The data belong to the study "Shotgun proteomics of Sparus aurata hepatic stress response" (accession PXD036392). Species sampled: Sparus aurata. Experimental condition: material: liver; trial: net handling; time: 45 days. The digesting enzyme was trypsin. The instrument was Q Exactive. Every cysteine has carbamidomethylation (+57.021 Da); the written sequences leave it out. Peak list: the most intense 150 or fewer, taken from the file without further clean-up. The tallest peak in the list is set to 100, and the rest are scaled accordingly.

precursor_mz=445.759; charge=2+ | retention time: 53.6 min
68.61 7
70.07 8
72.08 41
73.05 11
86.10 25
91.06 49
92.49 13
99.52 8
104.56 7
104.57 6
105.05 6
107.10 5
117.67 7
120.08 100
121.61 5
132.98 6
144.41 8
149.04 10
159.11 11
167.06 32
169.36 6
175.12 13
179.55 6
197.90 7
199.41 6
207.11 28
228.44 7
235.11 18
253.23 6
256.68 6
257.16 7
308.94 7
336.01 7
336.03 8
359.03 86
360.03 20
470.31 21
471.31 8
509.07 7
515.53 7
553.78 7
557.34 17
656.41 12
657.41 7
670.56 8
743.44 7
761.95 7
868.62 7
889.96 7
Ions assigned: 70.07 immonium P, 72.08 immonium V, 120.08 immonium F, 175.12 y1, 207.11 a2, 235.11 b2, 257.16 y2-NH3, 470.31 y4, 471.31 y4 iso1, 557.34 y5, 656.41 y6, 657.41 y6 iso1, 743.44 y7
Peptide: FSVSPVVR
Certainty: almost certain, 99%
Next best: none found
Modified residues: none; Formula: C41H67N11O11; Theoretical neutral mass: 889.5022 Da; Cleavages seen: 5 of 7; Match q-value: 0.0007; Measured neutral mass: 889.503 Da; Residues the ladder does not order: P5-V7